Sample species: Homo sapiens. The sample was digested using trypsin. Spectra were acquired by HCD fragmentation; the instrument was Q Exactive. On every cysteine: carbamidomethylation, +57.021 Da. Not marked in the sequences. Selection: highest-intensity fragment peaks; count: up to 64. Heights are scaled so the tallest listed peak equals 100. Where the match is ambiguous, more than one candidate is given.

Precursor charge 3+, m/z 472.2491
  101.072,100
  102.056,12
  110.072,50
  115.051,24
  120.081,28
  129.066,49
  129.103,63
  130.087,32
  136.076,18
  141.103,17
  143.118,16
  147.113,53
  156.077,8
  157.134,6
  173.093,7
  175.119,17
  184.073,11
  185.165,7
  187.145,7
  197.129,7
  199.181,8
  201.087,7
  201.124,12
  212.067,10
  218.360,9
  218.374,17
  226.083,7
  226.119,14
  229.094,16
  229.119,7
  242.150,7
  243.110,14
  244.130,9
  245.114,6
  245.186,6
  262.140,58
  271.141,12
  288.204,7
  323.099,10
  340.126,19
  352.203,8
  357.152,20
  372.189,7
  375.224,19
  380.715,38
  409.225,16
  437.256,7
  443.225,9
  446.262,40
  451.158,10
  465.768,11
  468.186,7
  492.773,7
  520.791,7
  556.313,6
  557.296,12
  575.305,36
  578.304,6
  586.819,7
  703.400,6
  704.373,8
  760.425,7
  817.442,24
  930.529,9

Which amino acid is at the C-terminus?
Lysine (K)

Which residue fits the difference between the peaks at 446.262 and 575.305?
Measured gap 129.043 versus residue mass 129.043: a match to glutamate (E).

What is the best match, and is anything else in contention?
GANNQIK(+114.04)EAIDK [0.99]

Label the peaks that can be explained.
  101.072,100 a_2
  102.056,12 Imm-E
  110.072,50 n/a
  115.051,24 n/a
  120.081,28 n/a
  129.066,49 b_2
  129.103,63 y_1-H2O
  130.087,32 y_1-NH3
  136.076,18 n/a
  141.103,17 n/a
  143.118,16 n/a
  147.113,53 y_1
  156.077,8 n/a
  157.134,6 n/a
  173.093,7 int(EA-CO)
  175.119,17 n/a
  184.073,11 n/a
  185.165,7 n/a
  187.145,7 n/a
  197.129,7 n/a
  199.181,8 n/a
  201.087,7 int(EA)
  201.124,12 int(ID-CO)
  212.067,10 n/a
  218.360,9 n/a
  218.374,17 n/a
  226.083,7 b_3-NH3
  226.119,14 n/a
  229.094,16 int(NN)
  229.119,7 int(ID)
  242.150,7 int(QI)
  243.110,14 b_3
  244.130,9 y_2-H2O
  245.114,6 y_2-NH3
  245.186,6 n/a
  262.140,58 y_2
  271.141,12 n/a
  288.204,7 n/a
  323.099,10 n/a
  340.126,19 b_4-NH3
  352.203,8 n/a
  357.152,20 b_4
  372.189,7 int(K(+114.04)E)
  375.224,19 y_3
  380.715,38 n/a
  409.225,16 y_6++
  437.256,7 n/a
  443.225,9 int(K(+114.04)EA)
  446.262,40 y_4
  451.158,10 n/a
  465.768,11 y_7++
  468.186,7 b_5-NH3
  492.773,7 n/a
  520.791,7 y_8-H2O++
  556.313,6 int(IK(+114.04)EA)
  557.296,12 y_5-H2O
  575.305,36 y_5
  578.304,6 y_9-NH3++
  586.819,7 y_9++
  703.400,6 n/a
  704.373,8 n/a
  760.425,7 n/a
  817.442,24 y_6
  930.529,9 y_7